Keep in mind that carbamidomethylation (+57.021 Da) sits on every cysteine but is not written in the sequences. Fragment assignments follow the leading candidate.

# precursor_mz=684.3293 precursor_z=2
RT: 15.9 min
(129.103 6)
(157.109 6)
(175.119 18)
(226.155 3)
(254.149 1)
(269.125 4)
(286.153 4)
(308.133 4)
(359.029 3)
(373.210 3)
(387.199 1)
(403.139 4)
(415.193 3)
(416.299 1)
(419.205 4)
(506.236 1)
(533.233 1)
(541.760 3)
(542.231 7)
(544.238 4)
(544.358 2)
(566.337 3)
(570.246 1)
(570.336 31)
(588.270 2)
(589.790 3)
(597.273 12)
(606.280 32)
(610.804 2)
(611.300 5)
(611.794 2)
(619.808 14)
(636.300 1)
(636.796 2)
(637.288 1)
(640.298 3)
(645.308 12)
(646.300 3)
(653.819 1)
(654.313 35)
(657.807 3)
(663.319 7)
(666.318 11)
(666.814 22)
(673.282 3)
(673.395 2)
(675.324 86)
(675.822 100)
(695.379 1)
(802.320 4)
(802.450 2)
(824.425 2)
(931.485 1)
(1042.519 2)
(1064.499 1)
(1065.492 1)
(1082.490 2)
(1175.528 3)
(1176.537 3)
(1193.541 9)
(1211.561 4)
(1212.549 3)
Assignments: 175.12 (y(1)), 416.30 (y(3)), 544.36 (y(4)), 695.38 (y(5)), 824.43 (y(6)), 541.76 (y(8) 2+), 619.81 (y(9) 2+), 286.15 (b(2)), 415.19 (b(3)), 544.24 (b(4)), 673.28 (b(5)), 533.23 (b(8) 2+), 1193.54 (b(9)), 597.27 (b(9) 2+), 157.11 (y(1)-H2O), 1064.50 (y(8)-H2O), 1065.49 (y(8)-NH3), 610.80 (y(9)-H2O 2+), 611.30 (y(9)-NH3 2+), 269.13 (b(2)-NH3), 1175.53 (b(9)-H2O), 588.27 (b(9)-H2O 2+), 387.20 (a(3)), 675.32 (precursor-H2O 2+), 675.82 (precursor-NH3 2+), 1176.54 (b(9)-H2O isotope)
Top candidate: EREEEEQLKR with a sodium ion in place of a proton (+21.982 Da); the site is not settled, 0.90
Source protein: Gap junction alpha-3 protein (GJA3, Q9Y6H8); Residues: 108-117; Organism: Homo sapiens; Neutral mass: 1366.644 Da

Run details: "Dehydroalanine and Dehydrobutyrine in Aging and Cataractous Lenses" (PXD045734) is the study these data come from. Sample: Homo sapiens. The sample: material: lens fiber cells; extract: urea-insoluble fraction. Protein digestion was performed with trypsin. The peptide ions were fragmented by HCD; the mass spectrometer was Q Exactive.